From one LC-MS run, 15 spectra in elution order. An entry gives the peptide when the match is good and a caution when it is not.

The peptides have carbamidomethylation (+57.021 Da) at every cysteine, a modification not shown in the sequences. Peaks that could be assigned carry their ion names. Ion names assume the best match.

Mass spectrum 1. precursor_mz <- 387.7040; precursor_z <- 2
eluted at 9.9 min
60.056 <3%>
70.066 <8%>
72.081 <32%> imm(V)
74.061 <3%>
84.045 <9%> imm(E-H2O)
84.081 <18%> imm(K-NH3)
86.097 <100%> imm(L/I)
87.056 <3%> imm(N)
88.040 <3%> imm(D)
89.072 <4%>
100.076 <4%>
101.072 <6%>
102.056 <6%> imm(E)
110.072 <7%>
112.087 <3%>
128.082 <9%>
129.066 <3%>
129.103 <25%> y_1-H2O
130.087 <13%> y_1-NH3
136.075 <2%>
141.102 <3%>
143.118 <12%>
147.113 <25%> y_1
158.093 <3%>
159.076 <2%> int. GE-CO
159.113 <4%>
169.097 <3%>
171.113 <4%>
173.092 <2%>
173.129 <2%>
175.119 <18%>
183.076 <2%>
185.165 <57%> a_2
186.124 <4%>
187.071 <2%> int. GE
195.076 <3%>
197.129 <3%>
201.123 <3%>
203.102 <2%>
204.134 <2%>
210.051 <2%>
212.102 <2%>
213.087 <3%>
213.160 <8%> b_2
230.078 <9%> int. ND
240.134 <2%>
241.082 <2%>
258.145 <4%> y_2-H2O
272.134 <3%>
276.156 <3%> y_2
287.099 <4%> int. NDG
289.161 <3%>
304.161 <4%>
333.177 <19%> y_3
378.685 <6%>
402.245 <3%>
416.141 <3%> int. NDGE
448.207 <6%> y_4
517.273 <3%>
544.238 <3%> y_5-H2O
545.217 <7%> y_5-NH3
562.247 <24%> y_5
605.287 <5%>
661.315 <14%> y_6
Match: LVNDGEK
Estimated confidence: near certain
Precursor error: +2.0 ppm
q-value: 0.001
From protein: Spectrin beta chain (sma-1, G5EFW3)
Stretches of unproven order: none

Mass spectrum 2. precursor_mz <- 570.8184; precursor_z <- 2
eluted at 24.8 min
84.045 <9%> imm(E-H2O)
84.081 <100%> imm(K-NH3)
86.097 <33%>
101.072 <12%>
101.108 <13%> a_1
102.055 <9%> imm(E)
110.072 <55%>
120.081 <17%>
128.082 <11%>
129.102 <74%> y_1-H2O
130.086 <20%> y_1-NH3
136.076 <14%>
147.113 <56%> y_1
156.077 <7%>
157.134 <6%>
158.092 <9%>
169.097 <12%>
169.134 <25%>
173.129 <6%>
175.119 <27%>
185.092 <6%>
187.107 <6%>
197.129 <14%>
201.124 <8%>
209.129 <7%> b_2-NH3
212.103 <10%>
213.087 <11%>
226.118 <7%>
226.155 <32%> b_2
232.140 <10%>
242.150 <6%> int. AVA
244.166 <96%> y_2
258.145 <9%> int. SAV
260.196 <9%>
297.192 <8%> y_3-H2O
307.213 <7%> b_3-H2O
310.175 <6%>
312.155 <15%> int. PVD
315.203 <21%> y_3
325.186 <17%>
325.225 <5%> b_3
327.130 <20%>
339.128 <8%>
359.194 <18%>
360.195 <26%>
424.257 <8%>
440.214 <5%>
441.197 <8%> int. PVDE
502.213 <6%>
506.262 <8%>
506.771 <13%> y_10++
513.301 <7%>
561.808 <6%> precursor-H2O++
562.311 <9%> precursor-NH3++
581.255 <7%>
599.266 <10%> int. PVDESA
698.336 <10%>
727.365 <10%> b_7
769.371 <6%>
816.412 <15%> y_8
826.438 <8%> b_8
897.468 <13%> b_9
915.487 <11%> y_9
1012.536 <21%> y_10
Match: KPVDESAVAPK
Estimated confidence: near certain
Precursor error: +3.2 ppm
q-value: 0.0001
Stretches of unproven order: D4-A7

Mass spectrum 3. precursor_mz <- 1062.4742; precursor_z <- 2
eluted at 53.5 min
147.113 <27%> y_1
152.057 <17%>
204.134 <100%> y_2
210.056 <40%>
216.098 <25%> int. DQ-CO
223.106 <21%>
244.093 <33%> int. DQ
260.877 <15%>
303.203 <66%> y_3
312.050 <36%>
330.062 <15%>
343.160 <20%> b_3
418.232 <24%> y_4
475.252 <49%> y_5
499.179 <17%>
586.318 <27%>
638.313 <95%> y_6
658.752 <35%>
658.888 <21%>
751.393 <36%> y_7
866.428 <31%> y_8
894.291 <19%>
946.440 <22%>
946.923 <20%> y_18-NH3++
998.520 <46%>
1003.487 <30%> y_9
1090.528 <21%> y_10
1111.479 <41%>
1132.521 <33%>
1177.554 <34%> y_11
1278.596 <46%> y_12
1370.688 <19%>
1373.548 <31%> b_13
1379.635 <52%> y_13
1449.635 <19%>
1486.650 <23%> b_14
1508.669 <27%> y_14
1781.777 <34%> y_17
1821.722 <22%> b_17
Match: VDQGSEETTSSHDIYGDVGK
Estimated confidence: near certain
Precursor error: +2.2 ppm
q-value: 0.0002
From protein: Serine palmitoyltransferase 2 (sptl-2, Q20375)
Stretches of unproven order: V1-Q3, G4-E6

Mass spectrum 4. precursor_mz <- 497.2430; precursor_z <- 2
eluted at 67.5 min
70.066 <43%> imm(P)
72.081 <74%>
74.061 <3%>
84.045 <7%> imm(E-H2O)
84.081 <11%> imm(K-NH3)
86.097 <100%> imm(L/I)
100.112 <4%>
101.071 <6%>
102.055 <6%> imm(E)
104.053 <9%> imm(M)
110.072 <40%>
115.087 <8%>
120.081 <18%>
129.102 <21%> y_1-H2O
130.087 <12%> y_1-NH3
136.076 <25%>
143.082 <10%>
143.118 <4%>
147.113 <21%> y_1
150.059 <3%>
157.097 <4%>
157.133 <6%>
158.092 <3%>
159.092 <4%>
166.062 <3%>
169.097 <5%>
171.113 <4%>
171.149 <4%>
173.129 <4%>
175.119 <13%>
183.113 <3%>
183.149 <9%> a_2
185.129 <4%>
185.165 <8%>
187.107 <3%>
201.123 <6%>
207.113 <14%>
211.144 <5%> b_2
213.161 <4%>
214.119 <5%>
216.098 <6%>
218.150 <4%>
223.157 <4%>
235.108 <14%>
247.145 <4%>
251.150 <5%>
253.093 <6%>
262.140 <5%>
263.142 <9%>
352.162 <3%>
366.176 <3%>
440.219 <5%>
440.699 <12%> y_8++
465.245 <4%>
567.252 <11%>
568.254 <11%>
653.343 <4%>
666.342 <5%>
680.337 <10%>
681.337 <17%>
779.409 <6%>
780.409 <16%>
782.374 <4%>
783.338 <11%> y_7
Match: LPSASEMMK
Estimated confidence: very likely
Precursor error: +4.4 ppm
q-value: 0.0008
From protein: YtxH domain-containing protein (B0205.12, Q4W4Z5)
Stretches of unproven order: S3-M8

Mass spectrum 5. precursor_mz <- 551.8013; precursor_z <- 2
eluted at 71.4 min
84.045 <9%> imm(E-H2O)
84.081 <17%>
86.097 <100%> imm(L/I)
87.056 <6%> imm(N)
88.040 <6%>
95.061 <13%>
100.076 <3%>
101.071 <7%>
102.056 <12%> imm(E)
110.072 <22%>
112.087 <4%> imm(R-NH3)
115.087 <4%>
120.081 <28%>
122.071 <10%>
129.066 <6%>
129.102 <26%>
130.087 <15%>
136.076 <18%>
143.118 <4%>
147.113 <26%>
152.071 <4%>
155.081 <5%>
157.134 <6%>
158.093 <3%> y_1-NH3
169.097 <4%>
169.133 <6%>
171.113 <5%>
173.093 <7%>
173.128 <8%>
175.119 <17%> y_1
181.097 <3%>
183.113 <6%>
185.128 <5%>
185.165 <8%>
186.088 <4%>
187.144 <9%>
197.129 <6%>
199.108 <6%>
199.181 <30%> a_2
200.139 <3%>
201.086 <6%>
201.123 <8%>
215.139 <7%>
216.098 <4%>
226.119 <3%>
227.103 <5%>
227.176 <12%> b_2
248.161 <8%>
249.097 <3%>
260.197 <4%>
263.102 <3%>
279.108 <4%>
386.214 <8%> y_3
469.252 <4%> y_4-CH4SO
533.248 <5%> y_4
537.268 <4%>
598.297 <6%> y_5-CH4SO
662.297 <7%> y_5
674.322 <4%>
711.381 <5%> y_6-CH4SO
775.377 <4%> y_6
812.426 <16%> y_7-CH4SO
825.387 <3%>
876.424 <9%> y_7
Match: ILTLEM[Oxidation]PNR
Estimated confidence: near certain
Precursor error: +2.6 ppm
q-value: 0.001
From protein: Very-long-chain (3R)-3-hydroxyacyl-CoA dehydratase hpo-8 (hpo-8, O17040)
Stretches of unproven order: P7-N8

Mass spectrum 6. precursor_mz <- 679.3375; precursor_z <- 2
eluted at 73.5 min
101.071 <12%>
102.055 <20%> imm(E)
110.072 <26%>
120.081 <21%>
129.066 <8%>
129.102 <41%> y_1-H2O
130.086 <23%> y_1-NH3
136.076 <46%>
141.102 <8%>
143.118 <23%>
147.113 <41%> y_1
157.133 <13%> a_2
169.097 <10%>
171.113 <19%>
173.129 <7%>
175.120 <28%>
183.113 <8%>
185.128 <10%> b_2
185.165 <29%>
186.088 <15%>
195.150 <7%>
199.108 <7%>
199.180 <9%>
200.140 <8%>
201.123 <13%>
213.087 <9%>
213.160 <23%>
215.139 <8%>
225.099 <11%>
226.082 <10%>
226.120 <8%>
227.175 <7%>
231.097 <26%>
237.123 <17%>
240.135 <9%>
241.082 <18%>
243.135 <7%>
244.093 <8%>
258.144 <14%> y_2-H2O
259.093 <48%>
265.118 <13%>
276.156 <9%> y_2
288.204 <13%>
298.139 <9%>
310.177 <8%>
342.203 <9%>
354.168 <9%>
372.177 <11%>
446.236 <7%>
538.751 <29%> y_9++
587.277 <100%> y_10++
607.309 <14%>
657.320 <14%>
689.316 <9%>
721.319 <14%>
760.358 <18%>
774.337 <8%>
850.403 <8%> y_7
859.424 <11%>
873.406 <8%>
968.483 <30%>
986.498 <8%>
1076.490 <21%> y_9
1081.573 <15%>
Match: LAPPENVETMEK
Estimated confidence: very likely
Precursor error: +0.7 ppm
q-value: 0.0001
From protein: Amino acid transporter transmembrane domain-containing protein (CELE_Y51F10.4, Q8WTK1)
Stretches of unproven order: L1-A2, P4-E5, N6-M10

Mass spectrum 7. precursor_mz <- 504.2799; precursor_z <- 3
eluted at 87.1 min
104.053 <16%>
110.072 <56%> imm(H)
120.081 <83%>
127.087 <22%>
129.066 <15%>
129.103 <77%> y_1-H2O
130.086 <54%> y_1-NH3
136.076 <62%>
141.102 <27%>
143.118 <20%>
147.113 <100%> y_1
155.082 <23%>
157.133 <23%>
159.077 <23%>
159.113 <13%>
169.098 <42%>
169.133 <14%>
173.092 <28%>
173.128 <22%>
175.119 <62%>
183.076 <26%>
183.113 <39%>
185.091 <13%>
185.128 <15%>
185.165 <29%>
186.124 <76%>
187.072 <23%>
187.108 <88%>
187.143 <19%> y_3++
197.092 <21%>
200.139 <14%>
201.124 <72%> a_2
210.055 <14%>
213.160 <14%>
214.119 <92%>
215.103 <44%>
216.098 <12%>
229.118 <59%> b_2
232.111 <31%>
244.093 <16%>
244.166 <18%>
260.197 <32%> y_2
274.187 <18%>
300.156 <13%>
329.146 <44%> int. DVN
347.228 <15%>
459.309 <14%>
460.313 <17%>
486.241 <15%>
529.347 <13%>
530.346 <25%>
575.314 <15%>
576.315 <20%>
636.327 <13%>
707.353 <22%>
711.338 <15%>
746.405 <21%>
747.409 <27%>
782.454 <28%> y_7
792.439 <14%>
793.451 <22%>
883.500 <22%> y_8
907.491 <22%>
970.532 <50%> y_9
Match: LDVNVSTGTNHLLK
Estimated confidence: near certain
Precursor error: +1.8 ppm
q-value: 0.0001
From protein: DNA primase small subunit (pri-1, P34471)
Stretches of unproven order: L1-D2, V3-V5, G8-H11

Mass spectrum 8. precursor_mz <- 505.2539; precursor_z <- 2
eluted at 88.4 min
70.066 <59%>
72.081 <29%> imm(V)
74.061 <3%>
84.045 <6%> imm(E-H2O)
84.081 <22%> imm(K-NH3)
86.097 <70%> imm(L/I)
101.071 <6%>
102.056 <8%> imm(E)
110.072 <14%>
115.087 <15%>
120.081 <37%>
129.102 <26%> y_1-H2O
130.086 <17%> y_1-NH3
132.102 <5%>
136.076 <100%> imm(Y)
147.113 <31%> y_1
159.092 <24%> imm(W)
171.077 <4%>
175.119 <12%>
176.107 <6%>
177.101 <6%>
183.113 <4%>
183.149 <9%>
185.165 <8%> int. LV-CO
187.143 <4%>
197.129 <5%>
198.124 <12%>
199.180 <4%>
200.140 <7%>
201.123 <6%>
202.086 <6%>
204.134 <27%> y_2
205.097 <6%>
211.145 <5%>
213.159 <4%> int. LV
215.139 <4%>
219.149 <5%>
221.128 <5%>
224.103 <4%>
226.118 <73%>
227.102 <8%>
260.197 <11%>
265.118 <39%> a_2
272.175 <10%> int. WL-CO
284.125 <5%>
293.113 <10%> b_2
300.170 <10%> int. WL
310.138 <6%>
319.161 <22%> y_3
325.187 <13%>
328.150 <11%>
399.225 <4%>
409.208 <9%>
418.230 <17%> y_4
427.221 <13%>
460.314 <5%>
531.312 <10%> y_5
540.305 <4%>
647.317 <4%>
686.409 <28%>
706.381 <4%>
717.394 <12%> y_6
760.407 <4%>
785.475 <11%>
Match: YEWLVDGK
Estimated confidence: near certain
Precursor error: +1.6 ppm
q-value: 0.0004
From protein: Neuroglian (sax-7, Q53U87)
Stretches of unproven order: Y1-E2

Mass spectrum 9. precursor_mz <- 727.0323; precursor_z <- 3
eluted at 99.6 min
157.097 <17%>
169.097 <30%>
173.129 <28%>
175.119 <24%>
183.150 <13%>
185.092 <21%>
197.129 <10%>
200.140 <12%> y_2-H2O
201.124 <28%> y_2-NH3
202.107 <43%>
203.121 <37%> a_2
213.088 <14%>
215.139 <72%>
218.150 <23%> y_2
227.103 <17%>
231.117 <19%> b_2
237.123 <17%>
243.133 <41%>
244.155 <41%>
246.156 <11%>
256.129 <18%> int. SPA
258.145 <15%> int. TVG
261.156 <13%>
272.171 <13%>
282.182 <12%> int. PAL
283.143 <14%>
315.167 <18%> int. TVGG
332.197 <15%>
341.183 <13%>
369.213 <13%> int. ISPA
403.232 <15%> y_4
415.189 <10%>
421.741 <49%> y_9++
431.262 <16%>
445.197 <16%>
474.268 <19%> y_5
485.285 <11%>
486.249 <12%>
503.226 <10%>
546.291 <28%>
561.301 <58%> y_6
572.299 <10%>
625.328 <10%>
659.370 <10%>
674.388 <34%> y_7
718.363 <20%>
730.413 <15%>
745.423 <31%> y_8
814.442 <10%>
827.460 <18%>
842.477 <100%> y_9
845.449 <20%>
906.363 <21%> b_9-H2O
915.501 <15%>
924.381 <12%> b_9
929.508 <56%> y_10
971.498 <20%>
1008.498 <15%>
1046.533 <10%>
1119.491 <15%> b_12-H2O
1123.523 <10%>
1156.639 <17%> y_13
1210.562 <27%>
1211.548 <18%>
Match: MVTEM[Oxidation]GSATVGGISPALSANAAK
Estimated confidence: very likely
Precursor error: +4.1 ppm
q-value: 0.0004
From protein: Intermediate filament protein ifb-1 (ifb-1, Q19289)
Stretches of unproven order: M1-V2, T3-T9, G11-I13, N20-A21, A22-K23

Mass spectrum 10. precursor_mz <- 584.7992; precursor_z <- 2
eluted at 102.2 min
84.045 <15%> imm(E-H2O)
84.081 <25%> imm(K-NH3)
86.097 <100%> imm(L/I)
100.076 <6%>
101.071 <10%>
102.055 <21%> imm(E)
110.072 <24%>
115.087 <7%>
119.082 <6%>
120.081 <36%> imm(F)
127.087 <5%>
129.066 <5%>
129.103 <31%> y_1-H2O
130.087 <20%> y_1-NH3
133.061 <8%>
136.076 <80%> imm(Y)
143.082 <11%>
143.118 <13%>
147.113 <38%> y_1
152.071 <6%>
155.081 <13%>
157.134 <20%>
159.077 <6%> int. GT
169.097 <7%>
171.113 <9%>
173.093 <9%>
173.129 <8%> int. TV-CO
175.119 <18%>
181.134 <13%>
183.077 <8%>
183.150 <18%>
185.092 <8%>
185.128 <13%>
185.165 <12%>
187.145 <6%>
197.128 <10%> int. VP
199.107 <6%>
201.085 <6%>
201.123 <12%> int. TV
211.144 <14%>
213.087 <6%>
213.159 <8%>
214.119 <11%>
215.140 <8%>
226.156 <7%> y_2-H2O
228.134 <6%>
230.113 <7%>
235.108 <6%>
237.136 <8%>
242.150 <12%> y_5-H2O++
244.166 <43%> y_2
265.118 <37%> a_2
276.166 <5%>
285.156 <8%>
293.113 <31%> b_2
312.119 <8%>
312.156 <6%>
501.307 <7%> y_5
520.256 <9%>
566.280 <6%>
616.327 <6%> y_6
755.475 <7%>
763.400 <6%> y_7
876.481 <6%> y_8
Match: YELFDGTVPK
Estimated confidence: near certain
Precursor error: +2.3 ppm
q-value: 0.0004
From protein: Inactive angiotensin-converting enzyme-related protein (acn-1, Q18581)
Stretches of unproven order: Y1-E2, G6-V8

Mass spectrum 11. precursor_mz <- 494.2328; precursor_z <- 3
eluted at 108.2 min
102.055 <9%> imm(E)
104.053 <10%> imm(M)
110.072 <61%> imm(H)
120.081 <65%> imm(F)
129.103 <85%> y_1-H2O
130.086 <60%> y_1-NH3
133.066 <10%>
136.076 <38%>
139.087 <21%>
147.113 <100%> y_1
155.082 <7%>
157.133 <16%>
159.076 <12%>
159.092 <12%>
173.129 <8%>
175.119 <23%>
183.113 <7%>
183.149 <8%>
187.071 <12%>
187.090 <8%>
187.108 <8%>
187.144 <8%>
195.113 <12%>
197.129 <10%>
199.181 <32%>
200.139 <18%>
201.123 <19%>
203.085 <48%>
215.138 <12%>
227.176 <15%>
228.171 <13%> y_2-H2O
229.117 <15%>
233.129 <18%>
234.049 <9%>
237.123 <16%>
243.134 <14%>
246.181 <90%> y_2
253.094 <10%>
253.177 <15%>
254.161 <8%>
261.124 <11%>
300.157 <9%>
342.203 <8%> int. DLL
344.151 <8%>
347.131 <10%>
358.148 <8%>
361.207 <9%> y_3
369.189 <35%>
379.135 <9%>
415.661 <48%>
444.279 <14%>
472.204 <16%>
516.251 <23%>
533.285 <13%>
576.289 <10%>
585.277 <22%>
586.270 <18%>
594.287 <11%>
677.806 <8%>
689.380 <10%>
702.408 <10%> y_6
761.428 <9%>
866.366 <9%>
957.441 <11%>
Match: M[Oxidation]MSEFHDLLDVK
Estimated confidence: toss-up
Next best: MM[Oxidation]SEFHDLLDVK [toss-up]
From protein: Lamin-1 (lmn-1, Q21443)

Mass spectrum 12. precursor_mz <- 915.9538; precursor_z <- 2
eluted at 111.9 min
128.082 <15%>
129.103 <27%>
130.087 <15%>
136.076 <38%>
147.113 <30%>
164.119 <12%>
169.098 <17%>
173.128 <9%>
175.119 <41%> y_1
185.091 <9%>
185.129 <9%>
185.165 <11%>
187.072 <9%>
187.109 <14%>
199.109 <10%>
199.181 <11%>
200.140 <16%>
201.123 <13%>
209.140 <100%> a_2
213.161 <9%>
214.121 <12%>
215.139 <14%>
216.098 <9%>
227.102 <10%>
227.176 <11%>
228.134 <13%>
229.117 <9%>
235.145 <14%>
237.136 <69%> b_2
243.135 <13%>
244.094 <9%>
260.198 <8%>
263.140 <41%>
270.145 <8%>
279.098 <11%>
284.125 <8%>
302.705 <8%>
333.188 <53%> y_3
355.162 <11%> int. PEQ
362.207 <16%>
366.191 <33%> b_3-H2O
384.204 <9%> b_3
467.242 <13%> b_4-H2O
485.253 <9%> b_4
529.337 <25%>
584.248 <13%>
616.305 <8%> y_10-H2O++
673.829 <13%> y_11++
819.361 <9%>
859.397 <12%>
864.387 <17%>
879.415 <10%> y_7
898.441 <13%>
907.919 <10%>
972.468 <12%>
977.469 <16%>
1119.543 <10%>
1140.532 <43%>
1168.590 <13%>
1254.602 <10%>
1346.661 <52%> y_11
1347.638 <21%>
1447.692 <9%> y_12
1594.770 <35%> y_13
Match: HVFTPEQLHFFDGTR
Estimated confidence: very likely
Precursor error: +4.4 ppm
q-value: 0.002
From protein: Neuferricin homolog (tag-131, Q9XXA7)
Stretches of unproven order: H1-V2, P5-L8, H9-D12, G13-T14

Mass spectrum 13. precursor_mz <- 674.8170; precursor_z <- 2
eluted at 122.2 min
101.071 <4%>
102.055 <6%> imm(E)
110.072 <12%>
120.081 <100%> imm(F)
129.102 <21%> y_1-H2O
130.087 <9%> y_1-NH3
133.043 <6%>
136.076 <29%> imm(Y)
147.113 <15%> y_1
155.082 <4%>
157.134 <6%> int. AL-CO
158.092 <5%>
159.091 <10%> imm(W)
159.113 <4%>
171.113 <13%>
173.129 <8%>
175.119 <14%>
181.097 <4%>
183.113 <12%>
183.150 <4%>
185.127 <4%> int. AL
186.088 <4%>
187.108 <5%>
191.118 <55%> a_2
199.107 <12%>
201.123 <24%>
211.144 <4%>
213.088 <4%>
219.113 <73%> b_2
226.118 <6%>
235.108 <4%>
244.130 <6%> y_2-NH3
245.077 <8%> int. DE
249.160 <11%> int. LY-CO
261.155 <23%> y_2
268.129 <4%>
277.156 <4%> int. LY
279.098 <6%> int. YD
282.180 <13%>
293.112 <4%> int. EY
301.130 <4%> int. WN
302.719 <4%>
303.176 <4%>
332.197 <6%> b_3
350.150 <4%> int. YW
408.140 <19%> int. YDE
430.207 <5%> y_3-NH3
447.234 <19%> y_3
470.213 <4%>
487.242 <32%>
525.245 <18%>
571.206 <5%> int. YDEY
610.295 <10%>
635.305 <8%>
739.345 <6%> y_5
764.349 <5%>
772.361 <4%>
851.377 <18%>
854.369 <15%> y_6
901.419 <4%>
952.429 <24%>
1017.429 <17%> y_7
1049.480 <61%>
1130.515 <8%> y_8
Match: FALYDEYWNK
Estimated confidence: near certain
Precursor error: +4.4 ppm
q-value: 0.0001
From protein: Uncharacterized protein (CELE_W01F3.2, O62390)
Stretches of unproven order: F1-A2, E6-Y7

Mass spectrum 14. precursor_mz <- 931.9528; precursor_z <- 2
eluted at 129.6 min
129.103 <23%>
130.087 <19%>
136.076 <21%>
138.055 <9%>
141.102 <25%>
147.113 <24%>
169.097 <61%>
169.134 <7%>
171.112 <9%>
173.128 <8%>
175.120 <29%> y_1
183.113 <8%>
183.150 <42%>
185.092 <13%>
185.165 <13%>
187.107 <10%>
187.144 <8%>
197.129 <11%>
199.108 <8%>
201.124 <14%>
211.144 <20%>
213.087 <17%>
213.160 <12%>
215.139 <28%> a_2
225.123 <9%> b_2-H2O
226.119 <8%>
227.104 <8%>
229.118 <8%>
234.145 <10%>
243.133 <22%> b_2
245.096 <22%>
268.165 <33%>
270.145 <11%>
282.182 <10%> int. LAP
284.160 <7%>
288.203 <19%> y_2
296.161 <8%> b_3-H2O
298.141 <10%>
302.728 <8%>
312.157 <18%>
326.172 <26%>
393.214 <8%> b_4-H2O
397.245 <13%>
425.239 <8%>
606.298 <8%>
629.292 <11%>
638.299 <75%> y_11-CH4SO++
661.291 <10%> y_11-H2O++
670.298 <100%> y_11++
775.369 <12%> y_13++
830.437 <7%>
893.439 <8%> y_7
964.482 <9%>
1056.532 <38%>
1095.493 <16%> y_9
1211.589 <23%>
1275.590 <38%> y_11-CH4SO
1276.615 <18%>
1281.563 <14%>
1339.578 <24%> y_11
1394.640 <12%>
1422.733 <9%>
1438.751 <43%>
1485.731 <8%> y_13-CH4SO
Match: ELAPLPM[Oxidation]SDM[Oxidation]TVEELR
Estimated confidence: very likely
Precursor error: +5.8 ppm
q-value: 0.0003
From protein: Protein vem-1 (vem-1, Q7YZW5)
Stretches of unproven order: E1-L2, P4-L5, P6-M7, S8-D9, M10-E14
Probably co-isolated: LPDVPATLPEAPSGELTR (2+, m/z 932.00): b_2 211.144, b_3 326.172, b_4 425.239, y_8 830.437, y_10 1056.532, y_14 1438.751

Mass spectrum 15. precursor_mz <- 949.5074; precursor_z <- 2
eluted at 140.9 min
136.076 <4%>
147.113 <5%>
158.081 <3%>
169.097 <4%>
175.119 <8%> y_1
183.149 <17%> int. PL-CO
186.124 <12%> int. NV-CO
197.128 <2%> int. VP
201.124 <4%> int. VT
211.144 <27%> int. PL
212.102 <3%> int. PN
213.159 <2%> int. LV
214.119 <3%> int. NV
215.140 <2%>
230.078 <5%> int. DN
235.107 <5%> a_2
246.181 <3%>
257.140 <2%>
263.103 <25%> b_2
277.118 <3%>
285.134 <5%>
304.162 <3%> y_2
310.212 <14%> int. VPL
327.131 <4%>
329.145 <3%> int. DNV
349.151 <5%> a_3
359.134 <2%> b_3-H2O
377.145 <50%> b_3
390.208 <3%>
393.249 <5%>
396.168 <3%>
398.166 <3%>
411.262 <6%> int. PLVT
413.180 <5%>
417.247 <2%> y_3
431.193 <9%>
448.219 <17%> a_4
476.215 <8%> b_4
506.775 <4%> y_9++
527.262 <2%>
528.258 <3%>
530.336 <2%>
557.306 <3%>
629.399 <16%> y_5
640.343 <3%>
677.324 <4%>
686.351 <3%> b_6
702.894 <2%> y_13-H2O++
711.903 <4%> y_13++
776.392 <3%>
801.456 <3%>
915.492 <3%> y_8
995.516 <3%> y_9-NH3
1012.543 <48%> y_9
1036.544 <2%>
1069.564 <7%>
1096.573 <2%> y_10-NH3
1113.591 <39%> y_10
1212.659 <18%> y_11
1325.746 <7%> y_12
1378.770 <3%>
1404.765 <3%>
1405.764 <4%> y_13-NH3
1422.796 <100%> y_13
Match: FDNVPLVTPNGDVLIER
Estimated confidence: near certain
Precursor error: +3.0 ppm
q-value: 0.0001
From protein: Peroxisomal Membrane Protein related (pmp-2, Q18598)
Stretches of unproven order: F1-D2, N10-D12, V13-L14

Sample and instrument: Organisms in this study: Caenorhabditis elegans and Homo sapiens. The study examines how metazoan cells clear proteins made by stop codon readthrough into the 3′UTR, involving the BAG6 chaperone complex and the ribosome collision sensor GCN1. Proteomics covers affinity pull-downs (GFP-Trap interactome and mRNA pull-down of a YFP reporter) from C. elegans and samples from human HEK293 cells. Protein cleavage by trypsin. Recorded with HCD fragmentation (instrument: Q Exactive HF).